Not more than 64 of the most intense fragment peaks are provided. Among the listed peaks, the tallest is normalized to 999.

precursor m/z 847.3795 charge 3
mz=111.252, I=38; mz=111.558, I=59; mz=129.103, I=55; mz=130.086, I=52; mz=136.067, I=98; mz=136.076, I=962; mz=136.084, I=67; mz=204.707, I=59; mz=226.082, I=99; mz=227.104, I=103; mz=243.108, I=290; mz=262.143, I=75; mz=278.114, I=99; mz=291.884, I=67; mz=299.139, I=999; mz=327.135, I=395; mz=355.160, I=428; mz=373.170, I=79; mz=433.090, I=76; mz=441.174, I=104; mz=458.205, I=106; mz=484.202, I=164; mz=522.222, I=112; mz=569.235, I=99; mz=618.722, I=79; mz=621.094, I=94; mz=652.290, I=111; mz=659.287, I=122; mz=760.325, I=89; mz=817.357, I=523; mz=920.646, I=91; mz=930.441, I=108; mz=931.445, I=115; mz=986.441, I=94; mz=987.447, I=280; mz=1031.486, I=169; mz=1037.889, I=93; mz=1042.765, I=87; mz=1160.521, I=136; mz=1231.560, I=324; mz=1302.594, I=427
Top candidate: YYNQPEQESVAAETLGTHMEDK, near certain, 99%
Calculated mass: 2539.1173 Da
Explained intensity: 80%
Peak assignments:
299.139 → a2
136.076 → Imm-Y
817.357 → y7
355.160 → int QPE
1302.594 → y12
327.135 → b2
1231.560 → y11
243.108 → int NQ
1031.486 → y9
484.202 → int PEQE
1160.521 → y10
659.287 → y5
931.445 → y8 13C
522.222 → y4
930.441 → y8
441.174 → b3
227.104 → int PE
278.114 → int YN
569.235 → b4
986.441 → y18²⁺
760.325 → y6
373.170 → y3-H2O
262.143 → y2
129.103 → y1-H2O
130.086 → y1-NH3

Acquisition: The specimen is from Homo sapiens. MS/MS fragmentation: HCD.